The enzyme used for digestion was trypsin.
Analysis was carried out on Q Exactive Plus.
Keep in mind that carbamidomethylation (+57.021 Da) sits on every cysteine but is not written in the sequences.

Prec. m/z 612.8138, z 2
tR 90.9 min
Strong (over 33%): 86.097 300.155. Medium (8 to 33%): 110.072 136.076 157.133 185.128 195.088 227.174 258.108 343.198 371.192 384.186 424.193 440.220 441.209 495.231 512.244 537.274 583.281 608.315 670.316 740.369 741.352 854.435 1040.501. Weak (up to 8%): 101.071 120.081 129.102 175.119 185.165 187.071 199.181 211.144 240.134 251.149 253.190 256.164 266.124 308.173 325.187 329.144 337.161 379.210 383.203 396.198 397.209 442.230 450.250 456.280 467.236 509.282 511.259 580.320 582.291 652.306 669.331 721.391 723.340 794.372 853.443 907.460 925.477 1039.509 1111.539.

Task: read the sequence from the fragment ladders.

Charge 2+ and m/z 612.8138 put the neutral mass of the precursor at 1223.613 Da.

y series from the C-terminal end, starting value H2O + H+ (19.018):
y? 384.186: +365.168 = an unread stretch
y? 441.209: +57.023 = G
y? 512.244: +71.035 = A
y? 583.281: +71.037 = A
y? 670.316: +87.035 = S
y? 741.352: +71.036 = A
y? 854.435: +113.083 = L/I
y? 925.477: +71.042 = A
y? 1040.501: +115.024 = D
y? 1111.539: +71.038 = A
From the last y ion to the intact peptide (MH+): 113.08 = L/I

Starting from a proton (1.007), the b series reads from the N-terminus:
b2 185.128: +184.121 = a gap that could be A + L/I
b3 300.155: +115.027 = D
b4 371.192: +71.037 = A

What the steps support is LADALASAAG[gap 365.168]; they leave the rest open. L is written for L/I.

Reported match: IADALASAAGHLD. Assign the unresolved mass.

HLD accounts for the 365.168 gap (calc. 365.170).
Whole peptide: calculated 1223.615 Da, measured 1223.613.

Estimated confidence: 0.99
Peak assignments: 86.10 -> imm. L/I, 110.07 -> imm. H, 157.13 -> a2, 185.13 -> b2, 187.07 -> internal AD, 195.09 -> internal GH, 251.15 -> internal HL, 256.16 -> internal ALA, 258.11 -> internal ADA, 266.12 -> internal AGH, 300.16 -> b3, 308.17 -> internal GHL, 337.16 -> internal AAGH, 343.20 -> a4, 371.19 -> b4, 379.21 -> internal AGHL, 384.19 -> y3, 441.21 -> y4, 512.24 -> y5, 583.28 -> y6, 652.31 -> y7-18, 670.32 -> y7, 723.34 -> y8-18, 741.35 -> y8, 854.44 -> y9, 907.46 -> y10-18, 925.48 -> y10, 1040.50 -> y11, 1111.54 -> y12